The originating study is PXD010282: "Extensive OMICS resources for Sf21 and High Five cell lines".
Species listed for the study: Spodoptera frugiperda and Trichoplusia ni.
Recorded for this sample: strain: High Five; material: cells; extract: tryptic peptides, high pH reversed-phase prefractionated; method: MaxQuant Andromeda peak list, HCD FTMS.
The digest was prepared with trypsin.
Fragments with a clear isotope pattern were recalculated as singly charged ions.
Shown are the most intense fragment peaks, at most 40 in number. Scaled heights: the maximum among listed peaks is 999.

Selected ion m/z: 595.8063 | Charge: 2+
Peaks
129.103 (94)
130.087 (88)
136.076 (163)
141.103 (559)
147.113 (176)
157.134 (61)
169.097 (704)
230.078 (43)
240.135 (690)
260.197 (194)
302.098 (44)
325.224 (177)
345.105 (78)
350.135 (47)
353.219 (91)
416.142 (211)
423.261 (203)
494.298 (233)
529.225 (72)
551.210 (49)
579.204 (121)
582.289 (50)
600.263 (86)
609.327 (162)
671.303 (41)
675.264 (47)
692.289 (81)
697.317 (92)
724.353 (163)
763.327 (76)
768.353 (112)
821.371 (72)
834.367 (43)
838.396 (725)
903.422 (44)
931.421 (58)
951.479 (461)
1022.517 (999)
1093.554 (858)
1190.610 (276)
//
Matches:
* PAAINDDAYLK	0.99
Chemical formula: C53H83N13O18 | Explained intensity: 92% | Bonds covered: 10 of 10 | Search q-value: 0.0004 | Measured neutral mass: 1189.598 Da | Peptide ends: one end was not made by the enzyme | Order not fixed by the main ion series: none
Ion assignments: 147.113 [y1], 260.197 [y2], 423.261 [y3], 494.298 [y4], 609.327 [y5], 724.353 [y6], 838.396 [y7], 951.479 [y8], 1022.517 [y9], 1093.554 [y10], 169.097 [b2], 240.135 [b3], 353.219 [b4], 582.289 [b6], 697.317 [b7], 768.353 [b8], 931.421 [b9], 129.103 [y1-H2O], 130.087 [y1-NH3], 821.371 [y7-NH3], 141.103 [a2], 325.224 [a4], 903.422 [a9], 1190.610 [prec], 230.078 [int. ND], 302.098 [int. DDA], 345.105 [int. NDD], 350.135 [int. DAY], 416.142 [int. NDDA], 136.076 [Y immonium]